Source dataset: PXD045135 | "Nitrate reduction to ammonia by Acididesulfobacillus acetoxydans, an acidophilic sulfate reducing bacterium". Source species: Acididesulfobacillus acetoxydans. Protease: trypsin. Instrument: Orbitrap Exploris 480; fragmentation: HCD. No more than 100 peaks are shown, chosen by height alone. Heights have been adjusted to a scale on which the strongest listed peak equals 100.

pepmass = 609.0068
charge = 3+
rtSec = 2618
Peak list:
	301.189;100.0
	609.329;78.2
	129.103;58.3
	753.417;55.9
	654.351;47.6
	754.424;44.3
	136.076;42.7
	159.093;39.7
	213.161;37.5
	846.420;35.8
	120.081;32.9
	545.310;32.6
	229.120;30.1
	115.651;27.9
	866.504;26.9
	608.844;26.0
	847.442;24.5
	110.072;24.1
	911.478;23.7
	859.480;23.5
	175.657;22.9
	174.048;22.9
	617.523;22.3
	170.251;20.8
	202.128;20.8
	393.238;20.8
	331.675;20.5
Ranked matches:
  AEKPDLVLLDWMLPGK	highly likely
PTMs: none; Chemical formula: C85H137N19O23S; Monoisotopic mass: 1823.9855 Da; Backbone bonds with an ion: 6 of 15; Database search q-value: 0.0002; Protein match: Stage 0 sporulation protein A homolog (DEACI_0138, A0A8S0WDS8); Taxon: Acididesulfobacillus acetoxydans
Ions assigned: {"129.103": "y1-H2O", "159.093": "imm. W", "213.161": "internal-LV", "229.120": "internal-DL", "301.189": "y3", "545.310": "y5", "654.351": "b6", "753.417": "b7", "754.424": "b7 13C", "846.420": "y7", "866.504": "b8"}